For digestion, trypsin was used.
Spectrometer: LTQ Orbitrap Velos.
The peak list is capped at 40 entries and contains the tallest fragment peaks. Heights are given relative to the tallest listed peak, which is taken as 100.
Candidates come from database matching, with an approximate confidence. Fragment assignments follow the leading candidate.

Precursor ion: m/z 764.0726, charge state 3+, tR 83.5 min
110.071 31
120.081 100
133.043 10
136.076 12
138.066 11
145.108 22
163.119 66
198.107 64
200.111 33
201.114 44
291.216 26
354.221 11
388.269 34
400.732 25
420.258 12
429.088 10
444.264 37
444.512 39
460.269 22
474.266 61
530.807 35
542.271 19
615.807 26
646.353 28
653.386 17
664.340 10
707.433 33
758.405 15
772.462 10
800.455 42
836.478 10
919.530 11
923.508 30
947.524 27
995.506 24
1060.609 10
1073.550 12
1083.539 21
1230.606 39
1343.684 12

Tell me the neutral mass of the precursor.
2289.196 Da = 3 × (m/z − 1.00728).

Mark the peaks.
y1 at 291.216; y2 at 388.269; y4 at 707.433; y4²⁺ at 354.221; y5 at 836.478; y6 at 923.508; y7 at 1083.539; y7²⁺ at 542.271; y8 at 1230.606; y8²⁺ at 615.807; y9 at 1343.684; y15²⁺ at 995.506; b5 at 653.386; b6 at 800.455; b6²⁺ at 400.732; b7 at 947.524; b7²⁺ at 474.266; b8 at 1060.609; b8²⁺ at 530.807; a6 at 772.462; a7 at 919.530; precursor-NH3³⁺ at 758.405; F immonium at 120.081; C(cam) immonium at 133.043; Y immonium at 136.076; tag ion at 145.108

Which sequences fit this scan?
[+144.1021]-RPPSAFFLFC[+57.0215]SEYRPK[+144.1021] 0.99

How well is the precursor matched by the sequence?
-0.5 ppm, based on a calculated m/z of 764.0730.

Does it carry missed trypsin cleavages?
There are none.